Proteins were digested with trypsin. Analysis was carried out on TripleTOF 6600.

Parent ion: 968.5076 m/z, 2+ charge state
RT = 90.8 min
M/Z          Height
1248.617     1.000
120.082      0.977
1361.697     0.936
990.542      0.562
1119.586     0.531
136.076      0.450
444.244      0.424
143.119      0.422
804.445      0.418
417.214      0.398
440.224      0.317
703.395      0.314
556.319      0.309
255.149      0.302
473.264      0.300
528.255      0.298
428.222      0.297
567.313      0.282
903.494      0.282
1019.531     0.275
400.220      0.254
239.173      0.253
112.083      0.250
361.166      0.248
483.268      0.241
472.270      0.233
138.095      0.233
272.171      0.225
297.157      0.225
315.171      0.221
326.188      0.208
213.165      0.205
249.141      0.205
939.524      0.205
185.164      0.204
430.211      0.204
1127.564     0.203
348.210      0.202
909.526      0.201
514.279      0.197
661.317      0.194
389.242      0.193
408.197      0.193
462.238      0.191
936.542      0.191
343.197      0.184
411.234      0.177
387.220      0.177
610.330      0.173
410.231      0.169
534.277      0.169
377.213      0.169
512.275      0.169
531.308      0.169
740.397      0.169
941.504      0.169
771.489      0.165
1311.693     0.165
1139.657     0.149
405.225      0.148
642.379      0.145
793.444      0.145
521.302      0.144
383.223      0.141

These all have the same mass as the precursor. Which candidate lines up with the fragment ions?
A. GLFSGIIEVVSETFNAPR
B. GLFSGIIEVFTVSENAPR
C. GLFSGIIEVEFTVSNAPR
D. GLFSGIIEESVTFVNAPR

Answer D: GLFSGIIEESVTFVNAPR. Matches (b and y ions) = 5 for A, 5 for B, 5 for C and 10 for D.

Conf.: secure
Interpreted peaks: y11 = 1248.617; F immonium = 120.082; y12 = 1361.697; y9 = 990.542; y10 = 1119.586; a2 = 143.119; y7 = 804.445; y4-NH3 = 440.224; y6 = 703.395; y5 = 556.319; y2-NH3 = 255.149; y8 = 903.494; y2 = 272.171; y3-NH3 = 326.188; b5 = 462.238